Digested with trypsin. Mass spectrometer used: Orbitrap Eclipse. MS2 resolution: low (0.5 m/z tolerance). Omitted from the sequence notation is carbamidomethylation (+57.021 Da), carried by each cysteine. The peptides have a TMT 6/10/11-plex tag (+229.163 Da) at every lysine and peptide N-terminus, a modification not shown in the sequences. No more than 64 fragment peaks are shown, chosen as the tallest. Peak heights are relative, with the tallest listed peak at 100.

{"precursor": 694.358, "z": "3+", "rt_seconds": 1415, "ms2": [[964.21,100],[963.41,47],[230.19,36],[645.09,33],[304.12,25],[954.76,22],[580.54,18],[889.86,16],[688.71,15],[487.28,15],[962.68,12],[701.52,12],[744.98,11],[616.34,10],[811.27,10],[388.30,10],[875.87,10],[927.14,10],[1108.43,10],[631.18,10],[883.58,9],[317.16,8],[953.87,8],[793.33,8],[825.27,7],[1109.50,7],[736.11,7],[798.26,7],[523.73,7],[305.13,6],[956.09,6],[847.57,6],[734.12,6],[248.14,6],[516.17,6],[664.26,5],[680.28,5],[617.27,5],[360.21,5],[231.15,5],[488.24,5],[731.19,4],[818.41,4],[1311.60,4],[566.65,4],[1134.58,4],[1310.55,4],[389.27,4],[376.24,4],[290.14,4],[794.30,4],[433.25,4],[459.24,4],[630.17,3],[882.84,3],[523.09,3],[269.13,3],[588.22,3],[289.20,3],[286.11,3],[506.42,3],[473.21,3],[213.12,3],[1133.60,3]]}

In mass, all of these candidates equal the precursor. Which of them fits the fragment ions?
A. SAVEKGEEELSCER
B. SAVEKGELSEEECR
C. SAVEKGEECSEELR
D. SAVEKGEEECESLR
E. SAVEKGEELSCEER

E.

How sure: firm
Fragment matches: 645.09 (b8^2+), 304.12 (y2), 580.54 (b7^2+), 889.86 (b12^2+), 688.71 (precursor-H2O^3+), 487.28 (b3), 701.52 (b9^2+), 744.98 (b10^2+), 616.34 (b4), 388.30 (b2), 1108.43 (y9), 317.16 (b1), 953.87 (b13^2+), 793.33 (y6), 1109.50 (y9 M+1), 847.57 (y12^2+), 680.28 (y5), 617.27 (b4 M+1), 360.21 (a2), 488.24 (b3 M+1), 389.27 (b2 M+1), 794.30 (y6 M+1), 433.25 (y3), 459.24 (a3), 882.84 (y13^2+), 289.20 (a1), 286.11 (y2-H2O)